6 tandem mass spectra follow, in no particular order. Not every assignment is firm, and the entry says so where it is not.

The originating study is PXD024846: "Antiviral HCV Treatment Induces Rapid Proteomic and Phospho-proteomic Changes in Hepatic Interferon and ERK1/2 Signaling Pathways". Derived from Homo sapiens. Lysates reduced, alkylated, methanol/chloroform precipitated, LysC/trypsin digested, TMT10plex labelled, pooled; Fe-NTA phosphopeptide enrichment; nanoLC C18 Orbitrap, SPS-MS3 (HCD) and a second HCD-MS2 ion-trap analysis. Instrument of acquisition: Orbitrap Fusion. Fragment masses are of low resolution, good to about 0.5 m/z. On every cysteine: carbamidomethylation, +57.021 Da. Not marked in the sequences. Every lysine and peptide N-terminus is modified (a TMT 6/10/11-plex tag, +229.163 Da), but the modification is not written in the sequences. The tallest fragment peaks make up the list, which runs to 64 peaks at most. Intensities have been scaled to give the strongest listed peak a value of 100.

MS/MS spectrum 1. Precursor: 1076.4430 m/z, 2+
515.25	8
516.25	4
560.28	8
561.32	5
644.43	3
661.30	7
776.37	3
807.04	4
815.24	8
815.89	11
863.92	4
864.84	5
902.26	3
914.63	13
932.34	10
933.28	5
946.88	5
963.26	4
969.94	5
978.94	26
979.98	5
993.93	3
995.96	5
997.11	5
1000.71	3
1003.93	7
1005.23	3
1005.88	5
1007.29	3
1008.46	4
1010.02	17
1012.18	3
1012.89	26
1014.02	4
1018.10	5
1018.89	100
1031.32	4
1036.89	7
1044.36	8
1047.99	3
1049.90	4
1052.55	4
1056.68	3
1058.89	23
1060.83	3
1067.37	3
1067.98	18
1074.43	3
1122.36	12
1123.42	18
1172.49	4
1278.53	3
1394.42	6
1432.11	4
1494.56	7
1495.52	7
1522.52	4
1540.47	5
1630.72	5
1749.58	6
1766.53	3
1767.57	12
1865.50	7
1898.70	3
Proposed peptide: IGDEYAEDSS(+79.97)DEEDIR
Posterior probability: 60%
Lower-ranked matches: IGDEYAEDS(+79.97)SDEEDIR, 35%
These differ only in where the modification sits.
Species: Homo sapiens
Interpreted peaks (top candidate):
b8 1122.36
y8-H3PO4 932.34
y5 661.30
b13 1749.58
y8-H3PO4 isotope 933.28
b12-H3PO4 1522.52
y8-H2O 1012.18
b14-H3PO4 1766.53
prec-H2O++ 1067.37
y6 776.37
b7 1007.29
b10-H3PO4 1278.53

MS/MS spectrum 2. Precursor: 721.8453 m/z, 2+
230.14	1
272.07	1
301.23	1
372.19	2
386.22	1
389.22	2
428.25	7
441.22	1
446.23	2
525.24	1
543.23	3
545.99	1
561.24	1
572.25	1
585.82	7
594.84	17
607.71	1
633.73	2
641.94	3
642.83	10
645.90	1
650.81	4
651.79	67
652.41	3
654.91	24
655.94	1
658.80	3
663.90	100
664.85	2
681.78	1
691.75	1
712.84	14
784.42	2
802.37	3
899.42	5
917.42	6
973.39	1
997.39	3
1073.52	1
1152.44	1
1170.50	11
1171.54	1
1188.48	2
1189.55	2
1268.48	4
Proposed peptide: AAS(+79.97)LTEDRDR
Posterior probability: 50%
Lower-ranked matches: AASLT(+79.97)EDRDR, 45%
These differ only in where the modification sits.
Species: Homo sapiens
Interpreted peaks (top candidate):
prec-H2O++ 712.84
b9-H3PO4 1170.50
y3-H2O 428.25
b9-H3PO4++ 585.82
b7-H3PO4 899.42
b9 1268.48
b4 652.41
b7 997.39
y4-H2O 543.23
b2 372.19
y3 446.23
b6-H3PO4 784.42
y4 561.24
b3-H3PO4 441.22
b9-H3PO4 isotope 1171.54
y8-H3PO4 973.39

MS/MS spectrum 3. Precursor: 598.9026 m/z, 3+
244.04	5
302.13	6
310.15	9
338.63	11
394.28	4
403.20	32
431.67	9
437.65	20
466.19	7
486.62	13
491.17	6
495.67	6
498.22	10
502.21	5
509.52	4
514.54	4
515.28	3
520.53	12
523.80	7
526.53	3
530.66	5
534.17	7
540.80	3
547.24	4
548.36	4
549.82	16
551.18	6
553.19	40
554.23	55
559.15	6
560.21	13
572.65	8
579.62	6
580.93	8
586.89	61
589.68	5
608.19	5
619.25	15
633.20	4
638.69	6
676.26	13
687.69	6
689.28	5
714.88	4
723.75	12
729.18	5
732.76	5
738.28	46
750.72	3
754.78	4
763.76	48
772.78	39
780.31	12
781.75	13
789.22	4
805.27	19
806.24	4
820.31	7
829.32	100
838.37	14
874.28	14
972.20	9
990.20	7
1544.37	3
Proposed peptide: unassigned

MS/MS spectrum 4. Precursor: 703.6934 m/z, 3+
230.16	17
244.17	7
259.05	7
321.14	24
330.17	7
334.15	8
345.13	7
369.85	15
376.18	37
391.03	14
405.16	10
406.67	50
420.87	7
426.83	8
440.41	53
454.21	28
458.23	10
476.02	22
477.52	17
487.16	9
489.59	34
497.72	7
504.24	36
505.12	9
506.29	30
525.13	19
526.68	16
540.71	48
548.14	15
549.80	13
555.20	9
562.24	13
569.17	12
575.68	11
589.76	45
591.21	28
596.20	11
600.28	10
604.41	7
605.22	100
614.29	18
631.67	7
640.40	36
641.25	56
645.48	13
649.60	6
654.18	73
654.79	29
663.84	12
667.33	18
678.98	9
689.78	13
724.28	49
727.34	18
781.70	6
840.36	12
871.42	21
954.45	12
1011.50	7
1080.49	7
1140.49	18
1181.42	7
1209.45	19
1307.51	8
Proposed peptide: IDS(+79.97)LSLNGEFGYQK
Posterior probability: 65%
Lower-ranked matches: IDSLS(+79.97)LNGEFGYQK, 35%
These differ only in where the modification sits.
Species: Homo sapiens
Interpreted peaks (top candidate):
y4 724.28
y1 376.18
y2 504.24
b4-H3PO4 640.40
b8-H3PO4++ 506.29
y5 871.42
y3 667.33
b5-H3PO4 727.34
b9-H3PO4 1140.49
b7++ 526.68
b4++ 369.85
b6-H3PO4 840.36
b7-H3PO4 954.45
b2 458.23
b8++ 555.20
y2-NH3 487.16
y2 isotope 505.12
y3++ 334.15
b6-H3PO4++ 420.87
b8-H3PO4 1011.50

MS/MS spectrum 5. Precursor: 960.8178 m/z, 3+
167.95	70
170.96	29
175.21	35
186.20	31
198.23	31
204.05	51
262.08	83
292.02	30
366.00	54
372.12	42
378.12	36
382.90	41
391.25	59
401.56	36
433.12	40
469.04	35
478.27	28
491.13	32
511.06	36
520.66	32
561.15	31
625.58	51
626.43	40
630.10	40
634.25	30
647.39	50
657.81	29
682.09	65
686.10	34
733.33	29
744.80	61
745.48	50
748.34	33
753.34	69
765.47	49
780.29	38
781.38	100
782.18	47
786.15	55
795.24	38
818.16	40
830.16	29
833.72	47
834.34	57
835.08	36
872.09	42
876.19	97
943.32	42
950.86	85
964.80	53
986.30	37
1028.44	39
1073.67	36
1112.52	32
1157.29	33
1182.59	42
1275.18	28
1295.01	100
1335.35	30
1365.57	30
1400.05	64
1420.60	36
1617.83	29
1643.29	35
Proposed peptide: not identified

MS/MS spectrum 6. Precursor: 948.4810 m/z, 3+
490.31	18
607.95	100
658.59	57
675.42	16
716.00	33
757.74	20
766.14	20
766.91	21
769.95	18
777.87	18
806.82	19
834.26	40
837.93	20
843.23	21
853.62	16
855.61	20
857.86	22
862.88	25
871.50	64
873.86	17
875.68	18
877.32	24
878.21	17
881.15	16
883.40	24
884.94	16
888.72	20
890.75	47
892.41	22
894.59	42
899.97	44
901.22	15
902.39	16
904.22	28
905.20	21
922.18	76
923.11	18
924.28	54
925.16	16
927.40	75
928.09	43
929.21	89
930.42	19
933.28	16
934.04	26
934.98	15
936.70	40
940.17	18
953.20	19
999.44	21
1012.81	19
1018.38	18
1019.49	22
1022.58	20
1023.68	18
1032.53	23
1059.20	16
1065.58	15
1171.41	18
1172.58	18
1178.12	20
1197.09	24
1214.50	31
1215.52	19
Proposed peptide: no reliable match